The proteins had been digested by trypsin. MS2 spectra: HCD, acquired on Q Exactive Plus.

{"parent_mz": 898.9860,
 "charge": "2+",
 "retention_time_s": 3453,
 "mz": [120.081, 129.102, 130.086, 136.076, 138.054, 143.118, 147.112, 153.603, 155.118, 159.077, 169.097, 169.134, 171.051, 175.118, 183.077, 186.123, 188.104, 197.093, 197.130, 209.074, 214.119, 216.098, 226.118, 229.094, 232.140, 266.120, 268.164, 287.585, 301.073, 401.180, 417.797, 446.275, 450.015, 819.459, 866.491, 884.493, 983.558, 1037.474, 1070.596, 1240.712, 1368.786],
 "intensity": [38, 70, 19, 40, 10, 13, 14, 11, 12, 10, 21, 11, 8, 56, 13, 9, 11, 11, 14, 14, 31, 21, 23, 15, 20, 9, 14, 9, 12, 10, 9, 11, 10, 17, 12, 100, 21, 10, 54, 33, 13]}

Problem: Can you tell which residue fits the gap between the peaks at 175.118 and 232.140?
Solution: Taking the difference yields 57.022, in agreement with glycine (G), residue mass 57.021.

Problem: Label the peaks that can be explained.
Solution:
* 175.118 = y1 +R
* 232.140 = y2 +G
* 446.275 = y4 +TI
* 884.493 = y9
* 983.558 = y10 +V
* 1070.596 = y11 +S
* 1240.712 = y13 +GI
* 1368.786 = y15 +GA
* 214.119 = b2 +VN
* 866.491 = y9-H2O
* 197.093 = b2-NH3
* 186.123 = a2
* 159.077 = int TG
* 169.134 = int VP-CO
* 188.104 = int NT-CO
* 197.130 = int VP
* 216.098 = int NT
* 229.094 = int NN

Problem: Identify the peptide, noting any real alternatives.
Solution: VNNTGAGISVPVGNATIGR
Estimated probability: 99%
Runners-up: none

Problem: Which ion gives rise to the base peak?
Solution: That peak, m/z 884.493, is y9: the last 9 residues (PVGNATIGR), charge 1+.

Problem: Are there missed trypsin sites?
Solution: Missed cleavages: none.

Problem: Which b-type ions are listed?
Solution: b2.

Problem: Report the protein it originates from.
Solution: ATP synthase subunit beta (atpD, A0A5S4ENN3, Candidatus Accumulibacter), residues 75 to 93.